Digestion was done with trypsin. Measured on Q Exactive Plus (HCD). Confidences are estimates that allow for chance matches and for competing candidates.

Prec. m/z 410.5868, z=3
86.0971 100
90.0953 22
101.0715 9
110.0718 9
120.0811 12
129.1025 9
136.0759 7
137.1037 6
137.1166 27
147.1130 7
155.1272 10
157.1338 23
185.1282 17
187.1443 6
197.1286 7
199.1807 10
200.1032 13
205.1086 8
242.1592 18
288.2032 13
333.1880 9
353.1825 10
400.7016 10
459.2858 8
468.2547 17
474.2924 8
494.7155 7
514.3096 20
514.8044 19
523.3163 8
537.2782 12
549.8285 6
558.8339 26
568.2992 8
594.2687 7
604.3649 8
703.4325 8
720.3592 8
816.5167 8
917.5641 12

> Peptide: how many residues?
11 amino acid residues.

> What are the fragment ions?
m/z 86.0971: L/I immonium
m/z 101.0715: Q immonium
m/z 137.1166: y1-H2O
m/z 155.1272: y1
m/z 157.1338: a2
m/z 185.1282: b2
m/z 200.1032: internal AQ
m/z 242.1592: y2
m/z 459.2858: y8²⁺
m/z 468.2547: y4
m/z 514.3096: y9-H2O²⁺
m/z 514.8044: y9-NH3²⁺
m/z 523.3163: y9²⁺
m/z 549.8285: y10-H2O²⁺
m/z 558.8339: y10²⁺
m/z 604.3649: y5
m/z 703.4325: y6
m/z 816.5167: y7
m/z 917.5641: y8

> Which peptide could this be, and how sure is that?
1. LAQTLVK[Label:13C(6)15N(2)]PESK[Label:13C(6)15N(2)]: very strong, 99%

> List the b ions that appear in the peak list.
b2.

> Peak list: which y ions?
y1, y2, y4, y5, y6, y7, y8, y9 and y10.

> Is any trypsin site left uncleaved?
The peptide contains none.